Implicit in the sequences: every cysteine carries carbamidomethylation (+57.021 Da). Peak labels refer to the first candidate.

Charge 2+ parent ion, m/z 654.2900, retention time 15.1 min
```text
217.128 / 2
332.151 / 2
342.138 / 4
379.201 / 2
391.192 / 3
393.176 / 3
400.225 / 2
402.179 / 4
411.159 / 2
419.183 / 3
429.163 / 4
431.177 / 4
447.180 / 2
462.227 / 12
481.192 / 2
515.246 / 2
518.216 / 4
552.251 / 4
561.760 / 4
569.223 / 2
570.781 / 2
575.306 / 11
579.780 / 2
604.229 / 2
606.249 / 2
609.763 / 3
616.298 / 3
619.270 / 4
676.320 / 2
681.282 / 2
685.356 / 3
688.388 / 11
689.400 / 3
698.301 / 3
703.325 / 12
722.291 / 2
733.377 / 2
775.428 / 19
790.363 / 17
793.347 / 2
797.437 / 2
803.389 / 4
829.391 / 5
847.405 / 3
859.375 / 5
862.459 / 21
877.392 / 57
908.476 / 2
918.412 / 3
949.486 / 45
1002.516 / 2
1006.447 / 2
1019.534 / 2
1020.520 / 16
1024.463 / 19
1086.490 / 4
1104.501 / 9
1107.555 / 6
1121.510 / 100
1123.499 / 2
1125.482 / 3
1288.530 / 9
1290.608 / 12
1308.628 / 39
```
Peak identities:
400.225  y3
447.180  int(DPFS)
515.246  y4
518.216  b5
552.251  y10-H2O++
609.763  y11-H2O++
616.298  y5
703.325  y6
790.363  y7
859.375  y8-H2O
877.392  y8
1006.447  y9-H2O
1024.463  y9
1104.501  y10-NH3
1121.510  y10
Leading candidate: ADPFSSSTDQPR (prob. 0.99)
Mods: none | Molecular formula: C54H82N16O22 | Precursor error: -10.3 ppm | Protein's organism: Periconia digitata | Observed mass: 1306.565 Da | Order taken from the database: A1-D2, Q10-R12

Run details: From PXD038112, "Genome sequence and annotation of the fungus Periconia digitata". Sample from Periconia digitata. The sample: strain: Y3 (CNCM I-4278); material: mycelium. Protease: trypsin. Acquisition was done on timsTOF Pro.